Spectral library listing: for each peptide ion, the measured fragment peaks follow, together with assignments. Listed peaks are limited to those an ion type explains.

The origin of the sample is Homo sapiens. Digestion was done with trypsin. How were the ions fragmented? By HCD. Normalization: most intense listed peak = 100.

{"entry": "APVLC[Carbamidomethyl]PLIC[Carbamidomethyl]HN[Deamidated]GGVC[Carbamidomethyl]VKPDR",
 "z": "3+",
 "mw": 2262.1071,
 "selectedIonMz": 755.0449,
 "ions": {"110.071": [24, "immonium H"], "133.043": [25, "immonium C(cam)"], "141.102": [62, "a(2)"], "169.097": [100, "b(2)"], "169.134": [61, "internal-PV-CO"], "175.119": [73, "y(1)"], "183.149": [20, "internal-PL-CO"], "197.128": [66, "internal-PV"], "211.144": [28, "internal-PL"], "268.166": [85, "b(3)"], "274.122": [36, "internal-LC[Carbamidomethyl]"], "310.213": [27, "internal-PVL"], "324.227": [17, "internal-PLI"], "353.255": [12, "a(4)"], "371.174": [56, "internal-LC[Carbamidomethyl]P"], "373.190": [12, "internal-VLC[Carbamidomethyl]"], "381.250": [33, "b(4)"], "387.199": [53, "y(3)"], "470.241": [16, "internal-PVLC[Carbamidomethyl]"], "484.258": [32, "internal-LC[Carbamidomethyl]PL"], "515.294": [23, "y(4)"], "614.357": [11, "y(5)"], "620.294": [13, "y(11) 2+"], "700.313": [23, "y(12) 2+"], "736.346": [26, "internal-PLIC[Carbamidomethyl]HN[Deamidated]"], "756.855": [15, "y(13) 2+"], "774.392": [19, "y(6)"], "861.923": [70, "y(15) 2+"], "941.939": [31, "y(16) 2+"], "987.503": [85, "y(9)"], "998.479": [19, "y(17) 2+"]}}
Confidence in the match: 0.99

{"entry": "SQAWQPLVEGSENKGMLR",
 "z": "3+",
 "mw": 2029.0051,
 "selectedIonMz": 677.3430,
 "ions": {"101.072": [19, "immonium Q"], "159.092": [17, "immonium W"], "175.119": [7, "y(1)"], "183.149": [9, "internal-PL-CO"], "199.072": [12, "b(2)-NH3"], "211.144": [13, "internal-PL"], "216.098": [83, "b(2)"], "258.124": [15, "internal-AW"], "270.109": [5, "b(3)-NH3"], "287.135": [42, "b(3)"], "310.214": [6, "internal-PLV"], "315.145": [12, "internal-WQ"], "386.183": [8, "internal-QAW"], "445.218": [5, "a(4)"], "473.217": [8, "b(4)"], "476.264": [6, "y(4)"], "601.280": [6, "b(5)"], "610.301": [15, "y(11) 2+"], "715.377": [100, "y(13) 2+"], "770.404": [24, "y(14)-H2O 2+"], "770.897": [40, "y(14)-NH3 2+"], "779.404": [9, "y(14) 2+"], "872.449": [15, "y(15) 2+"], "907.964": [24, "y(16) 2+"], "991.502": [16, "y(9)"], "1120.544": [19, "y(10)"], "1219.599": [10, "y(11)"], "1429.752": [22, "y(13)"]}}
Confidence in the match: 0.99

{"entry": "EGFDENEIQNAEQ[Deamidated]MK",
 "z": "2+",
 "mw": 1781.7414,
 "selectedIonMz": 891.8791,
 "ions": {"120.081": [56, "immonium F"], "129.102": [6, "y(1)-H2O"], "130.087": [7, "y(1)-NH3"], "147.113": [27, "y(1)"], "187.072": [23, "b(2)"], "205.099": [4, "internal-GF"], "226.082": [10, "internal-EN-H2O"], "244.092": [10, "internal-EN"], "245.077": [26, "internal-DE"], "263.104": [8, "internal-FD"], "278.153": [42, "y(2)"], "316.130": [26, "b(3)-H2O"], "357.177": [6, "internal-NEI"], "389.186": [25, "y(3)-H2O"], "392.145": [8, "internal-FDE"], "407.196": [28, "y(3)"], "431.155": [49, "b(4)-H2O"], "449.165": [12, "b(4)"], "536.240": [34, "y(4)"], "560.198": [25, "b(5)-H2O"], "607.277": [34, "y(5)"], "674.243": [9, "b(6)-H2O"], "675.229": [9, "b(6)-NH3"], "721.322": [86, "y(6)"], "803.282": [56, "b(7)-H2O"], "821.298": [9, "b(7)"], "831.358": [12, "y(7)-H2O"], "832.357": [56, "y(7)-NH3"], "849.380": [100, "y(7)"], "934.368": [10, "b(8)"], "962.461": [94, "y(8)"], "1073.488": [12, "y(9)-H2O"], "1091.508": [50, "y(9)"], "1205.550": [56, "y(10)"], "1334.586": [10, "y(11)"], "1449.613": [27, "y(12)"]}}
Confidence in the match: 0.99

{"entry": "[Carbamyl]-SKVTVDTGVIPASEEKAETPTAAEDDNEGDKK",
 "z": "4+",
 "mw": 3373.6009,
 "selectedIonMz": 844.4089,
 "ions": {"242.113": [16, "b(2)-NH3"], "256.093": [6, "internal-DTG-H2O"], "258.145": [9, "internal-EK"], "259.140": [40, "b(2)"], "274.102": [6, "internal-DTG"], "275.208": [12, "y(2)"], "316.151": [6, "internal-TVD"], "341.181": [12, "b(3)-NH3"], "358.208": [23, "b(3)"], "373.171": [20, "internal-VDTG"], "441.246": [9, "b(4)-H2O"], "442.236": [6, "b(4)-NH3"], "459.255": [5, "b(4)"], "514.214": [5, "internal-PASEE"], "540.312": [6, "b(5)-H2O"], "642.307": [8, "internal-PASEEK"], "690.342": [9, "y(6)"], "695.312": [12, "y(13) 2+"], "778.019": [25, "y(22) 3+"], "805.371": [8, "y(7)"], "920.396": [8, "y(8)"], "1049.443": [8, "y(9)"], "1082.469": [5, "y(20) 2+"], "1120.464": [8, "y(10)"], "1157.518": [10, "y(22)-H2O 2+"], "1166.524": [100, "y(22) 2+"], "1191.505": [5, "y(11)"], "1214.562": [6, "y(23)-NH3 2+"], "1223.071": [19, "y(23) 2+"], "1292.564": [5, "y(12)"], "1301.123": [7, "y(25) 2+"], "1389.612": [21, "y(13)"], "1409.148": [7, "y(27) 2+"], "1409.654": [13, "y(27) 2+ isotope"], "1490.671": [6, "y(14)"], "1491.666": [7, "y(14) isotope"]}}
Confidence in the match: 0.99

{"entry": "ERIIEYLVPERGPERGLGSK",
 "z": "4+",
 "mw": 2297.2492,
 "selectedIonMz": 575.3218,
 "ions": {"102.056": [3, "a(1)"], "129.103": [7, "y(1)-H2O"], "130.087": [6, "y(1)-NH3"], "136.076": [35, "immonium Y"], "147.113": [5, "y(1)"], "199.108": [2, "internal-PE-CO"], "227.103": [2, "internal-PE"], "249.160": [3, "internal-YL-CO"], "269.125": [3, "b(2)-NH3"], "277.155": [3, "internal-YL"], "286.151": [4, "b(2)"], "309.191": [2, "y(6) 2+"], "352.869": [2, "y(10) 3+"], "399.235": [4, "b(3)"], "402.716": [4, "b(6) 2+"], "428.234": [13, "y(12) 3+"], "459.259": [2, "b(7) 2+"], "461.259": [6, "y(13) 3+"], "484.326": [2, "a(4)"], "494.309": [2, "b(4)-H2O"], "512.320": [7, "b(4)"], "528.800": [3, "y(10) 2+"], "543.060": [3, "y(19) 4+"], "543.312": [3, "y(19) 4+ isotope"], "553.306": [3, "y(15) 3+"], "570.818": [5, "prec-H2O 4+"], "571.068": [5, "prec-NH3 4+"], "613.365": [3, "a(5)"], "624.333": [4, "b(5)-NH3"], "632.842": [10, "y(12)-H2O 2+"], "633.337": [17, "y(12)-NH3 2+"], "641.362": [29, "b(5)"], "641.847": [100, "y(12) 2+"], "682.375": [4, "y(13)-H2O 2+"], "682.872": [5, "y(13)-NH3 2+"], "689.047": [2, "b(18) 3+"], "691.381": [31, "y(13) 2+"], "718.056": [8, "b(19) 3+"], "747.924": [15, "y(14) 2+"], "776.432": [3, "a(6)"], "786.414": [2, "b(6)-H2O"], "804.426": [32, "b(6)"], "829.455": [7, "y(15) 2+"], "889.515": [4, "a(7)"], "893.978": [2, "y(16) 2+"], "899.497": [2, "b(7)-H2O"], "900.494": [2, "y(9)"], "917.509": [24, "b(7)"], "1016.582": [2, "b(8)"]}}
Confidence in the match: 0.99